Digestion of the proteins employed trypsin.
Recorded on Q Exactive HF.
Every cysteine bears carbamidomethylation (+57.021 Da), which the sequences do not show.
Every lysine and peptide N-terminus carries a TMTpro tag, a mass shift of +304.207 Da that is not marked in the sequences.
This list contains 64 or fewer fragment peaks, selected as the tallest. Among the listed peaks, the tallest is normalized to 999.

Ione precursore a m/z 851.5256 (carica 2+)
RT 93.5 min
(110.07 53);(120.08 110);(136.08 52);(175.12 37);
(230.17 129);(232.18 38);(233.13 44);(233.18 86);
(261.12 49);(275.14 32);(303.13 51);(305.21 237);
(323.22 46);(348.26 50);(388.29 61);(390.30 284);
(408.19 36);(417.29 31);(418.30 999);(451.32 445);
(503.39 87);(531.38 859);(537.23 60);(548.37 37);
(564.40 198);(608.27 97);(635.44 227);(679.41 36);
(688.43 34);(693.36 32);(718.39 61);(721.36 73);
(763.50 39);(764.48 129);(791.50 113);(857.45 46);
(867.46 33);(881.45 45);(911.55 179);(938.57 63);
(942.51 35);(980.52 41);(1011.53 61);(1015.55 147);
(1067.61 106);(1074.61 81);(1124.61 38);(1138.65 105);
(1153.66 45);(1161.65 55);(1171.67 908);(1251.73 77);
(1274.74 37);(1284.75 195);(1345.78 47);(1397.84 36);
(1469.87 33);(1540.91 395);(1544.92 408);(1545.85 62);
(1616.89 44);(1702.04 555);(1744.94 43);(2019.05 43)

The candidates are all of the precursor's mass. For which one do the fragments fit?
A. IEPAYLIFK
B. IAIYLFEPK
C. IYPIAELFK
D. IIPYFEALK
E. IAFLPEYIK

Option D, IIPYFEALK. Matched b and y ions stand at 4 for A, 5 for B, 6 for C, 15 for D and 6 for E.

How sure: firm, 99%
Assigned peaks:
120.08	imm. F
136.08	imm. Y
233.13	internal-PY-CO
261.12	internal-PY
305.21	whole tag
390.30	a1
408.19	internal-PYF
418.30	b1
451.32	y1
503.39	a2
531.38	b2
537.23	internal-PYFE
564.40	y2
608.27	internal-PYFEA
635.44	y3
721.36	internal-PYFEAL
763.50	a4
764.48	y4
791.50	b4
911.55	y5
938.57	b5
1067.61	b6
1074.61	y6
1138.65	b7
1153.66	y7-H2O
1171.67	y7
1251.73	b8
1284.75	y8
1702.04	precursor